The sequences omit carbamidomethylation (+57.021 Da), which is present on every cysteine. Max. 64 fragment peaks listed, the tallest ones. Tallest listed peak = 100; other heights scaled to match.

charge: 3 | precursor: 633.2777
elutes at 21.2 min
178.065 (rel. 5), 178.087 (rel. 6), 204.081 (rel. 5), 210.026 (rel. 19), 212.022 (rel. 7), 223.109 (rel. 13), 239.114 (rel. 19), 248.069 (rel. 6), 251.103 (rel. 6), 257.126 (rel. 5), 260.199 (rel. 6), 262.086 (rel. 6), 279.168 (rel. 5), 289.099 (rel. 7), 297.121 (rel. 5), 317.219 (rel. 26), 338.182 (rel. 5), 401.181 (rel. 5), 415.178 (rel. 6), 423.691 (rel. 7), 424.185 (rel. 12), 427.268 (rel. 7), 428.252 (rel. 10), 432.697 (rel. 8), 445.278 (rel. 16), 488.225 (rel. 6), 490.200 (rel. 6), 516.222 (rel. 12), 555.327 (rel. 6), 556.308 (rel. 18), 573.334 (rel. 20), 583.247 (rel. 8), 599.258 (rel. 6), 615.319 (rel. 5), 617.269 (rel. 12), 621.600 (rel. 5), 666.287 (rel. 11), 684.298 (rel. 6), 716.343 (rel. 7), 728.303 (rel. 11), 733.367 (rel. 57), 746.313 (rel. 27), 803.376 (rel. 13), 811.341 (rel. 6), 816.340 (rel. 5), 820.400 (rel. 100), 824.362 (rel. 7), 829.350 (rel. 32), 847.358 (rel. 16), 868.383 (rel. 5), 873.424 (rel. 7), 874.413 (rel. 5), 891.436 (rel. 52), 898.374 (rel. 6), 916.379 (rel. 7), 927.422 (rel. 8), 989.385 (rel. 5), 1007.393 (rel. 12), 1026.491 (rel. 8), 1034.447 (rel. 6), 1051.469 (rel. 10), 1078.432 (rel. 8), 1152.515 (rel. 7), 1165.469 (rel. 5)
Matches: {"YSQHTETCASCQQGLK": "99%"}
Calculated monoisotopic mass: 1896.8094 Da
Matched intensity: 78%
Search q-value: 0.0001
Source protein: Rieske domain-containing protein (CHLRE_10g450550v5, A0A2K3DB48)
Residues: 470-485
Species: Chlamydomonas reinhardtii
Residues the ladder does not order: Y1-S2, Q3-H4, L15-K16
Annotated peaks: 223.109 -> a2, 239.114 -> internal HT, 248.069 -> internal SC, 251.103 -> b2, 257.126 -> internal QQ, 260.199 -> y2, 262.086 -> internal TC, 289.099 -> internal CQ, 317.219 -> y3, 415.178 -> b7-18^2, 424.185 -> b7^2, 427.268 -> y4-18, 428.252 -> y4-17, 445.278 -> y4, 488.225 -> a4, 516.222 -> b4, 556.308 -> y5-17, 573.334 -> y5, 599.258 -> b5-18, 617.269 -> b5, 716.343 -> y6-17, 728.303 -> b6-18, 733.367 -> y6, 746.313 -> b6, 803.376 -> y7-17, 820.400 -> y7, 824.362 -> y14^2, 829.350 -> b7-18, 847.358 -> b7, 873.424 -> y8-18, 874.413 -> y8-17, 891.436 -> y8, 989.385 -> b8-18, 1007.393 -> b8, 1034.447 -> y9-17, 1051.469 -> y9, 1078.432 -> b9, 1152.515 -> y10, 1165.469 -> b10

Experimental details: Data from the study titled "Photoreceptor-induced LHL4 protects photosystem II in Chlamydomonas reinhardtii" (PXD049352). The sample material stems from Chlamydomonas reinhardtii. Proteins were cut into peptides with trypsin. Spectrometer: Orbitrap Exploris 480.